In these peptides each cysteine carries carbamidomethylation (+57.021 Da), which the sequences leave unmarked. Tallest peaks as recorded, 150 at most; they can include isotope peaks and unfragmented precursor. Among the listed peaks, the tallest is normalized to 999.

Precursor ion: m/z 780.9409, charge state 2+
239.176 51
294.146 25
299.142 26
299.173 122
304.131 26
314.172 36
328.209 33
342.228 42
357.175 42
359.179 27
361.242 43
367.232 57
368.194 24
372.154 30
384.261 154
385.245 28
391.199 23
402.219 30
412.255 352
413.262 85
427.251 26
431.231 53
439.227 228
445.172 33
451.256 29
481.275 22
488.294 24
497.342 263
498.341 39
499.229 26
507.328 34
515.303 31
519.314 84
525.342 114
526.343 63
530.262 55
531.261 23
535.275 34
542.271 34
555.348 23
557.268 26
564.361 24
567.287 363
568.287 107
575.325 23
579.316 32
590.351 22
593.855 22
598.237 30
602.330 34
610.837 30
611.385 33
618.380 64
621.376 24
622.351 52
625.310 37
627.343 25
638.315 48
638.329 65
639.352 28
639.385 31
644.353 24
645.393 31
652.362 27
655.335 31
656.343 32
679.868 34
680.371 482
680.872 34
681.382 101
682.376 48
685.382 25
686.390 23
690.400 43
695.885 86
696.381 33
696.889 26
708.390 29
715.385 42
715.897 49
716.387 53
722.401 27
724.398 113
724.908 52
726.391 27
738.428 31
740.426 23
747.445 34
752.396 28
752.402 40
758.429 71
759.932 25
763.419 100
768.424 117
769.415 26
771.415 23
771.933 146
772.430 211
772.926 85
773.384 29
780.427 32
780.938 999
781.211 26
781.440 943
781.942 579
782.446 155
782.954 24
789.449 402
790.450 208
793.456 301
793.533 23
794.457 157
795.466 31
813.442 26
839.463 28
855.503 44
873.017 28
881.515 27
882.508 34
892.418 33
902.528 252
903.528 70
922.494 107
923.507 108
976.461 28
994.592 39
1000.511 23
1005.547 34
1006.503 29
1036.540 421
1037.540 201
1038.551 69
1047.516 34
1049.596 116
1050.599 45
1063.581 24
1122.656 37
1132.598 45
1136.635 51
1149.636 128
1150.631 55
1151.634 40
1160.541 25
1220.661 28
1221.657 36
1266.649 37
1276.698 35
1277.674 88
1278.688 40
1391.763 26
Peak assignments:
y3: 439.227
y4: 567.287
y5: 680.371
y6: 793.456
y7: 922.494
y8: 1036.540
y9: 1149.636
y9^2: 575.325
y10: 1220.661
y10^2: 610.837
y11: 1277.674
y11^2: 639.352
y12^2: 695.885
y13^2: 724.398
b5: 412.255
b6: 525.342
b7: 639.385
b8: 768.424
b9: 881.515
b10: 994.592
b11: 1122.656
y9-17: 1132.598
y10-17^2: 602.330
y13-18^2: 715.385
y13-17^2: 715.897
b6-18: 507.328
b7-18: 621.376
b7-17: 622.351
a5: 384.261
a6: 497.342
a7: 611.385
a8: 740.426
p-18^2: 771.933
p-17^2: 772.430
p^2: 780.938
AIN internal: 299.173
INE internal: 357.175
b5+i: 413.262
a6+i: 498.341
b6+i: 526.343
y4+i: 568.287
y12^2+i: 696.381
y12^2+2i: 696.889
p-17^2+i: 772.926
p^2+i: 781.440
p^2+2i: 781.942
p^2+3i: 782.446
y6+i: 794.457
y6+2i: 795.466
y8+i: 1037.540
y8+2i: 1038.551
y9+i: 1150.631
y9+2i: 1151.634
y10+i: 1221.657
y11+i: 1278.688
Peptide matches:
- IGLGAINEIIQTYR (prob. 99%)
Molecular formula: C70H117N19O21
Precursor error: +0.1 ppm
Bonds covered: 11 of 13
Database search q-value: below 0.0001
Residues the ladder does not order: T12-R14
Probable co-eluting peptide: LALESFLGNVGTTLK, charge 2, m/z 781.94; its peaks: y3 361.242, y5 519.314, y6 618.380, y8 789.449, y9 902.528, y10 1049.596, y11 1136.635

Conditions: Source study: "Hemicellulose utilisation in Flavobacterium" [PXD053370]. The biological material was derived from Flavobacterium sp. F52. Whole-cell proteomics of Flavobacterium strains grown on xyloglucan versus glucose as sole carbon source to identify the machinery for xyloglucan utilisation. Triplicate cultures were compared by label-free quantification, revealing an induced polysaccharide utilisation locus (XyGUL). The digestion used trypsin. Measurements were performed with Orbitrap Fusion as the instrument.